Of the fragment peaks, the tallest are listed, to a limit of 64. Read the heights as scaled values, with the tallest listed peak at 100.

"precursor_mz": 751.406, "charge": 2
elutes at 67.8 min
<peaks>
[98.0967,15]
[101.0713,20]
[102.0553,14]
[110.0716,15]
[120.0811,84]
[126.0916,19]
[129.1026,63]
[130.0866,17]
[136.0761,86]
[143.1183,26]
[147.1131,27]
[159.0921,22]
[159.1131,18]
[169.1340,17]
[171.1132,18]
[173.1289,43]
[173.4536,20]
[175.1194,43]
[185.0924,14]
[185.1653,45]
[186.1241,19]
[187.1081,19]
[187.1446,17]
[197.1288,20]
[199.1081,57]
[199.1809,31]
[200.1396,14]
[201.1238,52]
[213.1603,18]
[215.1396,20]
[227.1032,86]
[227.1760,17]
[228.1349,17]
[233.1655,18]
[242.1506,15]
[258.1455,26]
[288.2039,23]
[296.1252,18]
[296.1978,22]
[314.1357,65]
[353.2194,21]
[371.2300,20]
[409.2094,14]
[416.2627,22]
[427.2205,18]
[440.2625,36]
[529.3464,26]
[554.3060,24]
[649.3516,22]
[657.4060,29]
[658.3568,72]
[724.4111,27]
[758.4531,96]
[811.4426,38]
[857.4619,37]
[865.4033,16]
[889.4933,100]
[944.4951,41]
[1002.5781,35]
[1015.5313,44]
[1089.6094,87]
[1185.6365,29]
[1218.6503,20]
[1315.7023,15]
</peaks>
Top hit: VSPESLMTQLQLR
Probability: 99%
Also possible: none
Mods: none; Elemental formula: C64H112N18O21S; Share of listed intensity explained: 37%; Cleavages seen: 11 of 12; Precursor neutral mass: 1500.797 Da; Order not fixed by the main ion series: V1-S2
Identified fragments:
175.1194  y1+
288.2039  y2+
416.2627  y3+
529.3464  y4+
657.4060  y5+
758.4531  y6+
889.4933  y7+
1002.5781  y8+
1089.6094  y9+
1218.6503  y10+
1315.7023  y11+
658.3568  y11++
187.1081  b2+
649.3516  y11-H2O++
159.1131  a2+
296.1252  internal SPE-H2O
314.1357  internal SPE
427.2205  internal PESL
101.0713  imm Q
102.0553  imm E

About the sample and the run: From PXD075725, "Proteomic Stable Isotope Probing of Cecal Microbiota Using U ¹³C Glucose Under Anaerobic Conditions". Recorded for this sample: organism: mouse cecal microbiota; treatment: 100% U-13C glucose labelling; medium: deoxygenated M9 medium with 0.3 g/L sodium thioglycolate; setting: anaerobic incubation. Digestion protease: trypsin. How were the spectra acquired? On Orbitrap Fusion Lumos, using HCD.